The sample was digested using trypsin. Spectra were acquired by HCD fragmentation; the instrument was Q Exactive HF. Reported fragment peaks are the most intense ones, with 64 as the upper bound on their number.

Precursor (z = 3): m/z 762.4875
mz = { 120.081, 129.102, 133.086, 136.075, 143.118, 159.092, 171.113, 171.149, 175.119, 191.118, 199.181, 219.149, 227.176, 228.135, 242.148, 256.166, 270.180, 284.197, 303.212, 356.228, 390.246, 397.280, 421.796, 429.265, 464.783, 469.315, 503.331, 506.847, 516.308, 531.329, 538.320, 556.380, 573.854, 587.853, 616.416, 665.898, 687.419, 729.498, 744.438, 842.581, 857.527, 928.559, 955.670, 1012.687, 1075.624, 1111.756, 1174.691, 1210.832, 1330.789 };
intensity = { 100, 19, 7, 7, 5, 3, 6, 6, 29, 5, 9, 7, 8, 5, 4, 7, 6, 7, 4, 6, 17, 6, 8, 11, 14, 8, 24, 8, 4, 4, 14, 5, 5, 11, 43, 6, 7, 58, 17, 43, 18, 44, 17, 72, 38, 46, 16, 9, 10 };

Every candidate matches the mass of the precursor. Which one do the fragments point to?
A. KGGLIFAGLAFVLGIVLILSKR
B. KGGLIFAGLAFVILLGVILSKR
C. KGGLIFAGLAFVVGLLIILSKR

C

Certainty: 99%
Fragment ions: 175.119 (y1 +R), 303.212 (y2 +K), 390.246 (y3 +S), 503.331 (y4 +L), 616.416 (y5 +I), 729.498 (y6 +I), 842.581 (y7 +L), 421.796 (y7^2+), 955.670 (y8 +L), 1012.687 (y9 +G), 506.847 (y9^2+), 1111.756 (y10 +V), 556.380 (y10^2+), 1210.832 (y11 +V), 356.228 (b4), 469.315 (b5 +I), 687.419 (b7 +FA), 744.438 (b8 +G), 857.527 (b9 +L), 429.265 (b9^2+), 928.559 (b10 +A), 464.783 (b10^2+), 1075.624 (b11 +F), 538.320 (b11^2+), 1174.691 (b12 +V), 587.853 (b12^2+), 1330.789 (b14 +VG), 665.898 (b14^2+), 143.118 (GL-CO internal), 171.113 (GL internal), 199.181 (LI-CO internal), 227.176 (LI internal), 228.135 (GGL internal), 242.148 (AGL internal), 256.166 (VVG internal), 270.180 (VGL internal), 284.197 (GLI internal), 397.280 (GLLI internal), 120.081 (F immonium)